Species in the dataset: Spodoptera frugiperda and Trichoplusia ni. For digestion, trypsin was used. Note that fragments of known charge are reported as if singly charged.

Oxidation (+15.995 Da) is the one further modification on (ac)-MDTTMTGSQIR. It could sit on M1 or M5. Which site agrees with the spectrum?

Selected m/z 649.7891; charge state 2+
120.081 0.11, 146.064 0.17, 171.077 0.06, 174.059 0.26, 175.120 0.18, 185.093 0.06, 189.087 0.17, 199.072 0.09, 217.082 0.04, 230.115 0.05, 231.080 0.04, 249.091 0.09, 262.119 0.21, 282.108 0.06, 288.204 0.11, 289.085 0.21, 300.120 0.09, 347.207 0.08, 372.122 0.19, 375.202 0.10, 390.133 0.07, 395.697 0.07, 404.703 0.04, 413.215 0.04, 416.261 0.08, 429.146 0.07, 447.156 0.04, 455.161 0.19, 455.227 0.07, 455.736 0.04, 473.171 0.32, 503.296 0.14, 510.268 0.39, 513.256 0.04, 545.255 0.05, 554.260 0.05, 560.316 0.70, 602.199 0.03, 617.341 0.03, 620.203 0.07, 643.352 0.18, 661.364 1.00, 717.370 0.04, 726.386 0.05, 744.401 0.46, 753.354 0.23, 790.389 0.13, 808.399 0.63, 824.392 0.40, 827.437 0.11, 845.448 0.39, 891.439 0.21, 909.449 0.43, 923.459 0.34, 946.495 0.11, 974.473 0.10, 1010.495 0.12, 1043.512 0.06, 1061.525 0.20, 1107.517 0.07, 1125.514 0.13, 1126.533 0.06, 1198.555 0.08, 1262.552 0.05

The location is M5: (ac)-MDTTM(ox)TGSQIR. Looking at b1 at 174.059, y7 at 808.399 and y8 at 909.449, the match is with M5, not with M1.

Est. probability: 0.99
Interpreted peaks: a1 146.06, b1 174.06, y1 175.12, internal DT-CO 189.09, internal DT-H2O 199.07, internal DT 217.08, internal TM(ox)-H2O 231.08, internal TM(ox) 249.09, y2 288.20, b2 289.09, b3-H2O 372.12, b3 390.13, y7-H2O++ 395.70, y7++ 404.70, y3 416.26, y8++ 455.23, b4-H2O 473.17, y4 503.30, y10-H2O++ 554.26, y5 560.32, b5-H2O 620.20, y6-H2O 643.35, y6 661.36, y7-CH4SO 744.40, y7-H2O 790.39, y7 808.40, y8-CH4SO 845.45, y8-H2O 891.44, y8 909.45, y9-CH4SO 946.50, y9 1010.50, y10-CH4SO 1061.53, y10-H2O 1107.52, y10 1125.51